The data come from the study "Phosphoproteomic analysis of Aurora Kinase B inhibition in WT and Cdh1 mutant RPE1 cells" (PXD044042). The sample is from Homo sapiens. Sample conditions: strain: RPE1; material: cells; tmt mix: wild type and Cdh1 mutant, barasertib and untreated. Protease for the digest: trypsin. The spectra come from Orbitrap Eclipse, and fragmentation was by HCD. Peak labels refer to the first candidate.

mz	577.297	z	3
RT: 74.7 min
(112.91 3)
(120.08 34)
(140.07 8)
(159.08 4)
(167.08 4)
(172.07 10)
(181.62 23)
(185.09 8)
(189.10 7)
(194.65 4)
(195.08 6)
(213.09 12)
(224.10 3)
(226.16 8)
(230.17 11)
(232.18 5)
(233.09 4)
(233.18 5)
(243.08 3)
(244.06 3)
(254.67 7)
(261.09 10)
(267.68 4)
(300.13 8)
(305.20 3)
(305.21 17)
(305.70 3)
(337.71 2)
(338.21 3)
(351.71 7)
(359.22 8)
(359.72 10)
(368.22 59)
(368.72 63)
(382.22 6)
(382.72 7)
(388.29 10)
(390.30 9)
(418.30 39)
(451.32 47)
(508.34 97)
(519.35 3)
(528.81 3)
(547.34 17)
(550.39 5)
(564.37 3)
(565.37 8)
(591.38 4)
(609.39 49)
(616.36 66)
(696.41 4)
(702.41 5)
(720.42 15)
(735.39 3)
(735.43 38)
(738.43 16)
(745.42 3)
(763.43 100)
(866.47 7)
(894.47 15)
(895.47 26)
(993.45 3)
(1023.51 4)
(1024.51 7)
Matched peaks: 120.08 immonium F | 159.08 internal-TG | 226.16 y1++ | 233.09 internal-ME-CO | 243.08 internal-ME-H2O | 254.67 y2++ | 261.09 internal-ME | 305.20 y3++ | 305.21 whole tag | 390.30 a1 | 418.30 b1 | 451.32 y1 | 508.34 y2 | 519.35 a2 | 547.34 b2 | 591.38 y3-H2O | 609.39 y3 | 616.36 b3-H3PO4 | 720.42 y4-H2O | 738.43 y4 | 763.43 b4-H3PO4 | 894.47 b5-H3PO4 | 1023.51 b6-H3PO4
Candidate: [+304.2071]-LES[+79.9663]FMETGK[+304.2071] - almost certain
Modified residues: a TMTpro tag on the N-terminus, phosphorylation on S3 and a TMTpro tag on K9
Monoisotopic mass: 1728.8655 Da
Cleavages seen: 6 of 8
Protein: Interferon-inducible double-stranded RNA-dependent protein kinase activator A (PRKRA, O75569)
Protein positions: 165-173
Protein's organism: Homo sapiens
Observed mass: 1728.869 Da
Stretches of unproven order: S3-M5